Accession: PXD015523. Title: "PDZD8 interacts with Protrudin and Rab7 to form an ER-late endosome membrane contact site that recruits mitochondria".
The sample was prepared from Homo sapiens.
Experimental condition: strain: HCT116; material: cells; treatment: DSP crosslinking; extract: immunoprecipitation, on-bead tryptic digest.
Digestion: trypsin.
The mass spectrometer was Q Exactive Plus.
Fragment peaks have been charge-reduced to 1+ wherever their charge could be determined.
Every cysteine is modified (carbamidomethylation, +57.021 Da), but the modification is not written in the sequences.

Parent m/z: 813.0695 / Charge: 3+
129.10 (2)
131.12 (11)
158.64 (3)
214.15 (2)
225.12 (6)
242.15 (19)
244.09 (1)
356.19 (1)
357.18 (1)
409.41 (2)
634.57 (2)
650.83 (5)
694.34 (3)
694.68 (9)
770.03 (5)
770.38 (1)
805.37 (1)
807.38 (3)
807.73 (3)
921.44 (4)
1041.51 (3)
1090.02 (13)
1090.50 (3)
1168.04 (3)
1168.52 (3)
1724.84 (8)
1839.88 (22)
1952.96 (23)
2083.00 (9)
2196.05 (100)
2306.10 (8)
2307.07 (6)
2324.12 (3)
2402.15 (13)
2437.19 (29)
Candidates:
1) LQNEIDQELEHNNSLVREEK [0.90]
PTMs: none
Molecular formula: C101H165N31O39
Theoretical neutral mass: 2436.1881 Da
Intensity explained: 75%
Bonds covered: 6 of 19
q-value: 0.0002
Taxon: Homo sapiens
Fragment ions: 129.10 y1-H2O; 214.15 a2; 225.12 b2-NH3; 242.15 b2; 244.09 int. NE; 356.19 b3; 357.18 int. NEI; 1041.51 y17²⁺; 1090.02 y18-NH3²⁺; 1724.84 y14; 1839.88 y15; 1952.96 y16; 2196.05 y18; 2306.10 y19-H2O; 2307.07 y19-NH3; 2324.12 y19; 2437.19 parent